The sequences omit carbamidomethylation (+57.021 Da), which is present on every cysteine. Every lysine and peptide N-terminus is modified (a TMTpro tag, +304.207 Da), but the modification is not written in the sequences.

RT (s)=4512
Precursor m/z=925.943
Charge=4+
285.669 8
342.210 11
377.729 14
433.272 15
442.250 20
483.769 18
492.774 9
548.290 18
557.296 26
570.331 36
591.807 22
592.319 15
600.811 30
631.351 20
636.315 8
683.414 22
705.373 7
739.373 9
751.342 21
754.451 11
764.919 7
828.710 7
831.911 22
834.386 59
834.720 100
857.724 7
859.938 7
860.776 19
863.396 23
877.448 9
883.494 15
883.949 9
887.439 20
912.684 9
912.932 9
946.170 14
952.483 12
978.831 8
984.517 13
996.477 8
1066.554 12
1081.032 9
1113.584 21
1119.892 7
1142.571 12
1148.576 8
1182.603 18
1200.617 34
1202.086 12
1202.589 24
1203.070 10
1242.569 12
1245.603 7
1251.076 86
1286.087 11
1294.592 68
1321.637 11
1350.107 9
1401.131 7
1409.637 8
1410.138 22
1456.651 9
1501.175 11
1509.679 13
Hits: {"QHIAETESPY[+79.9663]QELQGQRPEVYSDLNTQR": "more likely than not, 80%", "QHIAETES[+79.9663]PYQELQGQRPEVYSDLNTQR": "less likely, 20%"}
The site of the modification is ambiguous.
Taxon: Mus musculus; Precursor neutral mass: 3699.743 Da
Annotation, assuming the first: y20^3+ iso1 (834.720) | y20^2+ (1251.076) | y21^2+ (1294.592) | y20^3+ (834.386) | b2 (570.331) | b8 (1200.617) | b8^2+ (600.811) | b7^2+ (557.296) | y21^3+ (863.396) | y14^2+ (831.911) | y23^2+ iso1 (1410.138) | b3 (683.414) | b8-H2O^2+ (591.807) | b7 (1113.584) | y5 (631.351) | b5^2+ (442.250) | b7-H2O^2+ (548.290) | b8-H2O (1182.603) | b6-H2O^2+ (483.769) | b1 (433.272) | b5 (883.494) | b4^2+ (377.729) | y25^2+ (1509.679) | y20-NH3^2+ (1242.569) | y16^2+ (952.483) | b4 (754.451) | y21-NH3^2+ (1286.087) | y11 (1321.637) | b3^2+ (342.210) | y18^2+ (1081.032) | y12^2+ (739.373) | b6^2+ (492.774) | y22-H2O^2+ (1350.107) | b2^2+ (285.669) | y8 (996.477) | y23^2+ (1409.637) | y23-NH3^2+ (1401.131)

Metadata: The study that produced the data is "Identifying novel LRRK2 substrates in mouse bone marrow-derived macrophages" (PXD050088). The material is from Mus musculus. The sample: material: bone marrow-derived macrophages. Protease used: trypsin. Fragmentation: CID; instrument: Orbitrap Eclipse.